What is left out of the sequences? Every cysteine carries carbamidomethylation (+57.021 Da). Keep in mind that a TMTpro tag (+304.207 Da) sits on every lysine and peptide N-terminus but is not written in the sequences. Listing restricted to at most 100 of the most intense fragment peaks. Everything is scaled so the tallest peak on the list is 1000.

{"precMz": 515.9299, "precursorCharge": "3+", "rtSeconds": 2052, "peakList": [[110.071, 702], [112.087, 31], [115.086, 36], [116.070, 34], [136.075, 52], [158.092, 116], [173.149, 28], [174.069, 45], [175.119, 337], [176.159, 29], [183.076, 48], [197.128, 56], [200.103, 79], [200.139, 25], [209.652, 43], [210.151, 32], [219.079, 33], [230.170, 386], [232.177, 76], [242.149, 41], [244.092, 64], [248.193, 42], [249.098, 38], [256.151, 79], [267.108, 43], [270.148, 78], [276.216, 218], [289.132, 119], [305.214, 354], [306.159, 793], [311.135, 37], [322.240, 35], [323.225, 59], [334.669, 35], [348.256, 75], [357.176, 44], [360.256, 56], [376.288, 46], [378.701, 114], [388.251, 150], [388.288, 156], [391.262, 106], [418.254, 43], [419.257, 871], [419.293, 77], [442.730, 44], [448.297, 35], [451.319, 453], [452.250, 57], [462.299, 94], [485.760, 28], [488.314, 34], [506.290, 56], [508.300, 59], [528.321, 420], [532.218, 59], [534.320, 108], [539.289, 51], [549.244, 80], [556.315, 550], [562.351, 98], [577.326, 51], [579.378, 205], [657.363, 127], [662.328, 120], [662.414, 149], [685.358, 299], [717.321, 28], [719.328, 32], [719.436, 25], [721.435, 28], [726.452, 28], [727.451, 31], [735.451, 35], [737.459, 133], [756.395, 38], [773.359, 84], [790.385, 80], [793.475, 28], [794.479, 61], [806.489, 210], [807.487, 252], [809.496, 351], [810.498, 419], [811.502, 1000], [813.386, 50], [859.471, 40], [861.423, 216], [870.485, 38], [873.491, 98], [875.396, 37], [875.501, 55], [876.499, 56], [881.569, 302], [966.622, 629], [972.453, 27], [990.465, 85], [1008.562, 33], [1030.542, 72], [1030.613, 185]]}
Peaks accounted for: 110.071 is H immonium, 112.087 is R-NH3 immonium, 158.092 is y1-NH3, 175.119 is y1, 270.148 is b2-NH3^2, 289.132 is y2-NH3, 305.214 is whole tag, 306.159 is y2, 334.669 is b3-NH3^2, 357.176 is IQD internal, 378.701 is b4^2, 391.262 is a1, 419.257 is b1, 442.730 is b5^2, 528.321 is a2, 532.218 is y4-NH3, 539.289 is b2-NH3, 549.244 is y4, 556.315 is b2, 657.363 is a3, 662.328 is y5, 685.358 is b3, 756.395 is b4, 773.359 is y6-NH3, 790.385 is y6, 861.423 is y7, 972.453 is y8-H2O, 990.465 is y8
Best hit: NHEAQIQDMR
Confidence: very high, 99%
PTMs: only the fixed ones
Elemental formula: C57[13C]7H105N19[15N]2O21S
Theoretical neutral mass: 1544.7690 Da
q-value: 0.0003
From protein: Myosin-10 (Myh10, Q61879)
Organism: Mus musculus
Measured neutral mass: 1544.768 Da
Residues the ladder does not order: Q7-D8

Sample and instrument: Biological source: Mus musculus. Protease: trypsin. The experiment used Orbitrap Fusion Lumos as its mass spectrometer.